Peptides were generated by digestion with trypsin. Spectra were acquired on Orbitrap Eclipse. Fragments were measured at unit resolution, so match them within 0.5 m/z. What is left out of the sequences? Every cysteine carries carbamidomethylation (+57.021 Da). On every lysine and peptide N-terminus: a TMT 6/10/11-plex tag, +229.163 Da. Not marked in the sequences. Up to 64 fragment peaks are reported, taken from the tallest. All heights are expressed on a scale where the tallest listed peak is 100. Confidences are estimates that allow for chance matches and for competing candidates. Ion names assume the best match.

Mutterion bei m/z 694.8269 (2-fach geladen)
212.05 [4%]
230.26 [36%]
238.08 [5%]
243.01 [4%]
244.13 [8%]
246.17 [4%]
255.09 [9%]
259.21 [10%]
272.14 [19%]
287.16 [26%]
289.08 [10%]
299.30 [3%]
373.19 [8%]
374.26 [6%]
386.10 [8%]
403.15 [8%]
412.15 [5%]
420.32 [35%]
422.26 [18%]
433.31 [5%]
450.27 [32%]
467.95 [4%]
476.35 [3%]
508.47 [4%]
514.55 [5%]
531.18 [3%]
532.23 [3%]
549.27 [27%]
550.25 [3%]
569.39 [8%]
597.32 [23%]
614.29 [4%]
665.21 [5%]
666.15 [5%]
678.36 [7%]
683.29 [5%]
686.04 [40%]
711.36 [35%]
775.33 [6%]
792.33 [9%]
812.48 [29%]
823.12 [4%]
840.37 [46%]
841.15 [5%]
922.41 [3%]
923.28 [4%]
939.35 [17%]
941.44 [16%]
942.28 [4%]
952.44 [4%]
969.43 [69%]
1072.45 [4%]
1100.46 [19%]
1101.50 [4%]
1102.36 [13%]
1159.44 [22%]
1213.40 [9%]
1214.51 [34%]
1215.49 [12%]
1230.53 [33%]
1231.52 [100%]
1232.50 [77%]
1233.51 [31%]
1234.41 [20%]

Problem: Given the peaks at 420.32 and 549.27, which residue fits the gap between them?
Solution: The match is glutamate (E): gap 128.95, residue mass 129.04.

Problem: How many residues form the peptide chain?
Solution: It contains 9 residues.

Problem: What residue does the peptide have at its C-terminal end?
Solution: R, arginine.

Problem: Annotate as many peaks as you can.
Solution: 969.43 is b6, 840.37 is b5, 686.04 is precursor-H2O++, 711.36 is b4, 420.32 is y3, 1214.51 is b8, 450.27 is b2, 549.27 is y4, 287.16 is b1, 597.32 is b3, 1100.46 is b7, 272.14 is y2-NH3, 422.26 is a2, 939.35 is y7, 941.44 is a6, 1102.36 is y8, 1215.49 is b8 13C, 259.21 is a1, 289.08 is y2, 792.33 is y6, 569.39 is a3, 403.15 is y3-NH3, 678.36 is y5, 775.33 is y6-NH3, 683.29 is a4, 952.44 is b6-NH3, 1072.45 is a7, 1101.50 is b7 13C, 550.25 is y4 13C, 532.23 is y4-NH3, 531.18 is y4-H2O, 922.41 is y7-NH3

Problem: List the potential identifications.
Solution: GYFNEEMNR (0.99)